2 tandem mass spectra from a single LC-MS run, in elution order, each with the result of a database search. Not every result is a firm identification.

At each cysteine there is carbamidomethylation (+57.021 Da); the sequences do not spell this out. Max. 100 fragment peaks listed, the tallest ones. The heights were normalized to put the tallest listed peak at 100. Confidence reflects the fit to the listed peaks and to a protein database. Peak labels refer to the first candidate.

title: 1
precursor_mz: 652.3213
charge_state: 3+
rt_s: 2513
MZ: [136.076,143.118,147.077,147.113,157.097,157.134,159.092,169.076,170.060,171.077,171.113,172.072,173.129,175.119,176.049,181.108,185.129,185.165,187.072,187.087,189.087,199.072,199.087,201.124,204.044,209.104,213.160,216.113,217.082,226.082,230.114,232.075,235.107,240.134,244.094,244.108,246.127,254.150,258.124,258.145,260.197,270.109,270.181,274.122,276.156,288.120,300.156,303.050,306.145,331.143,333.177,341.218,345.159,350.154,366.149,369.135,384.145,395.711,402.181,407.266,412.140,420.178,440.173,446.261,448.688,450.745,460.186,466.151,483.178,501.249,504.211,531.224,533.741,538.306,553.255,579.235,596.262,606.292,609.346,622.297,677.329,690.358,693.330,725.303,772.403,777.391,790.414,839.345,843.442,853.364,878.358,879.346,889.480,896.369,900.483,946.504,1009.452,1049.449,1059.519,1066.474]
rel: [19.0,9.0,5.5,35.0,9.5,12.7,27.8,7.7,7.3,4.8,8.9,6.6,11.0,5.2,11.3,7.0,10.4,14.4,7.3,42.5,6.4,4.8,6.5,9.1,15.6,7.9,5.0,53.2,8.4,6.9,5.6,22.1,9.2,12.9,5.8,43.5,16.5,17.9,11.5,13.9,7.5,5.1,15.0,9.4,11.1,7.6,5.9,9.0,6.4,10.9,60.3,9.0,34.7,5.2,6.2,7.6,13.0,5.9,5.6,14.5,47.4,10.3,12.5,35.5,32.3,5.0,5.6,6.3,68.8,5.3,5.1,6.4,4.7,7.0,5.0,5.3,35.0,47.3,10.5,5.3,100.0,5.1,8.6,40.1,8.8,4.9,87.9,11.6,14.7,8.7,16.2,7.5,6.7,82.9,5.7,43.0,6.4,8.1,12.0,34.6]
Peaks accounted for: 677.329 is y6 | 790.414 is y7 | 896.369 is b8 | 483.178 is b4 | 333.177 is y3 | 412.140 is b3 | 606.292 is y5 | 946.504 is y9 | 725.303 is b6 | 446.261 is y4 | 596.262 is b5 | 147.113 is y1 | 345.159 is int. IAC | 1066.474 is b10 | 448.688 is b8^2 | 232.075 is int. AC | 246.127 is int. CI-28 | 878.358 is b8-18 | 204.044 is b1 | 270.181 is int. LGV | 185.165 is int. VI-28 | 258.145 is y2-18 | 384.145 is a3 | 157.134 is int. AL-28 | 440.173 is b8-17^2 | 839.345 is b7 | 176.049 is a1 | 276.156 is y2 | 331.143 is int. CIG | 185.129 is int. AL | 420.178 is b7^2 | 157.097 is int. GV | 274.122 is int. CI | 143.118 is int. GL-28 | 341.218 is int. GVIA | 171.113 is int. GL | 1049.449 is b10-17 | 209.104 is int. AH | 879.346 is b8-17 | 187.072 is int. GE | 181.108 is int. AH-28 | 226.082 is int. EN-18 | 889.480 is y8 | 172.072 is int. NG | 1009.452 is b9 | 395.711 is y7^2 | 300.156 is int. IGE | 244.094 is int. EN | 402.181 is int. ACIG | 460.186 is int. CIGE | 213.160 is int. VI | 533.741 is b10^2
Best match: [Carbamyl]-CAHALENGLGVIACIGEK
Confidence in the match: leaning, 75%

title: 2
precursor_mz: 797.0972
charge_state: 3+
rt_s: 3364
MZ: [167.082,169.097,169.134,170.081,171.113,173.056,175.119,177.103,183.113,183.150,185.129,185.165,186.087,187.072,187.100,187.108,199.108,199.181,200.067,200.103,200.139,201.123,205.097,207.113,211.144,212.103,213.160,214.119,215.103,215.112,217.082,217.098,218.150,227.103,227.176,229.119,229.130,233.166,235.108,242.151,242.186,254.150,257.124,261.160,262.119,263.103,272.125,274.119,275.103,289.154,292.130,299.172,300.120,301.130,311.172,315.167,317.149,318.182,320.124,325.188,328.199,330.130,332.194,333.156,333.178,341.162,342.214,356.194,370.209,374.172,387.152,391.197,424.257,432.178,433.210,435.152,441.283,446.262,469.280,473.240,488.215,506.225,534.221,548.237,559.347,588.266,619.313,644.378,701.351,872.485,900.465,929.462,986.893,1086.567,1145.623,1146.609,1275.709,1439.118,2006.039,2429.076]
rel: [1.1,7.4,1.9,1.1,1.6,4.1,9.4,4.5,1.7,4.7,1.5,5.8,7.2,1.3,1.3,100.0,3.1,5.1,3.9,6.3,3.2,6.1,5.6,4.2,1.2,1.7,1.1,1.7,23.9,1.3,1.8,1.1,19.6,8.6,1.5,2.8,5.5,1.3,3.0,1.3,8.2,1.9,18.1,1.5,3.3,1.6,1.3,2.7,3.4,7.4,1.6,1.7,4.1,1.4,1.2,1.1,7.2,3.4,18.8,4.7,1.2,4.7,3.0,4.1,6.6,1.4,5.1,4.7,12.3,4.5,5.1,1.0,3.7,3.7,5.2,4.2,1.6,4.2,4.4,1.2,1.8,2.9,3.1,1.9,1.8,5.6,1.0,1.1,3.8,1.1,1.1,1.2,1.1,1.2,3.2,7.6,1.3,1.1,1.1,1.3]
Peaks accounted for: 187.108 is a2 | 215.103 is b2 | 218.150 is y2 | 320.124 is int. DGF | 257.124 is int. GGAA | 1146.609 is y10 | 186.087 is int. GGA | 333.178 is y3 | 200.103 is int. GAA | 201.123 is y2-17 | 588.266 is int. PEFVD | 433.210 is int. DGFL | 387.152 is b4 | 330.130 is b3 | 374.172 is int. PEF | 446.262 is y4 | 701.351 is int. PEFVDI | 318.182 is int. GFL | 200.139 is y2-18 | 534.221 is b5 | 506.225 is a5 | 559.347 is y5 | 214.119 is int. VGG | 272.125 is int. VDG | 473.240 is int. PEFV | 1086.567 is b21^2 | 315.167 is y3-18
Best match: DVDGFLVGGAALKPEFVDIIN[Deamidated]AK
Confidence in the match: fairly confident, 90%
Bond coverage: 9 of 22

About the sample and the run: Peptides were produced with trypsin as the protease. The mass spectrometer used was Q Exactive, with HCD as the fragmentation method.